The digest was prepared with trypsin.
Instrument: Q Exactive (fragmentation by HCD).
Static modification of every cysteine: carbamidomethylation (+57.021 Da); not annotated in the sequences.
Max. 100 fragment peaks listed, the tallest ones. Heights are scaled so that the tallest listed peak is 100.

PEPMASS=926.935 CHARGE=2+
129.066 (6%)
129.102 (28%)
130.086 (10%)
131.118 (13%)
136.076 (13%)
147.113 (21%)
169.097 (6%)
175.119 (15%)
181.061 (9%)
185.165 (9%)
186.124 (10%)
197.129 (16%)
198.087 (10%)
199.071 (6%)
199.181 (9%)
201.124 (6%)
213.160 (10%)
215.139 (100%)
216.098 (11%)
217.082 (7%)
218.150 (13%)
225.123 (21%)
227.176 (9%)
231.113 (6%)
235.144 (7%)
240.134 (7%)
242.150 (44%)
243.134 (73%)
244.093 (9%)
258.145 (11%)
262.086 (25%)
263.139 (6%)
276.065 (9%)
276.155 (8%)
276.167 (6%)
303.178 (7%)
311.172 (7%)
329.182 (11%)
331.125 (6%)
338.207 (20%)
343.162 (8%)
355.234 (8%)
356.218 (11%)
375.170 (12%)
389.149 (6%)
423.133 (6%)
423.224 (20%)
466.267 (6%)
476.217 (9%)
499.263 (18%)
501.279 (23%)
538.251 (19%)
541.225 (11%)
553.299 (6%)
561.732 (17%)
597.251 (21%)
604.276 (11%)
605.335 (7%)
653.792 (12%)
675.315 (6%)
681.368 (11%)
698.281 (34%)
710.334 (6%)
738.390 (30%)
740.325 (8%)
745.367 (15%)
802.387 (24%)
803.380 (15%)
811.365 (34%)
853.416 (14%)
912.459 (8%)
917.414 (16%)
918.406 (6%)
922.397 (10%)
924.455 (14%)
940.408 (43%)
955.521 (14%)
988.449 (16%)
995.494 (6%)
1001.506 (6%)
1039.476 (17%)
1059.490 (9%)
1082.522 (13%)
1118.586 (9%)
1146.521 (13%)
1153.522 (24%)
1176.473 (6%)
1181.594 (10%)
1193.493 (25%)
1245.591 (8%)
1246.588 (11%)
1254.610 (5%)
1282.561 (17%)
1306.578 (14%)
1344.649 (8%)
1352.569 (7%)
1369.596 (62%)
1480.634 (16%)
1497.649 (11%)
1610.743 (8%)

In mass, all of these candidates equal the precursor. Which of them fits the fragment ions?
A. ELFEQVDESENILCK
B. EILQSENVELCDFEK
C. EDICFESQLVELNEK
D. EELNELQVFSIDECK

Answer: B, EILQSENVELCDFEK. For the b and y ions, the match counts are 3 for A, 15 for B, 2 for C and 1 for D.

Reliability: 99%
Fragment assignments: 129.102 = y1-H2O+, 130.086 = y1-NH3+, 147.113 = y1+, 198.087 = internal-QS-H2O, 199.071 = internal-SE-H2O, 199.181 = internal-IL-CO, 215.139 = a2+, 216.098 = internal-QS, 217.082 = internal-SE, 225.123 = b2-H2O+, 227.176 = internal-IL, 242.150 = internal-LQ, 243.134 = b2+, 244.093 = internal-EN, 258.145 = y2-H2O+, 276.065 = internal-CD, 276.155 = y2+, 311.172 = internal-LQS-H2O, 329.182 = internal-LQS, 331.125 = internal-SEN, 338.207 = b3-H2O+, 343.162 = internal-ENV, 355.234 = internal-ILQ, 356.218 = b3+, 389.149 = internal-LCD, 423.133 = internal-CDF, 423.224 = y3+, 466.267 = b4-H2O+, 538.251 = y4+, 553.299 = b5-H2O+, 698.281 = y5+, 740.325 = y12-H2O++, 811.365 = y6+, 853.416 = y14-H2O++, 922.397 = y7-H2O+, 940.408 = y7+, 1039.476 = y8+, 1153.522 = y9+, 1282.561 = y10+, 1352.569 = y11-NH3+, 1369.596 = y11+, 1480.634 = y12-NH3+, 1497.649 = y12+, 1610.743 = y13+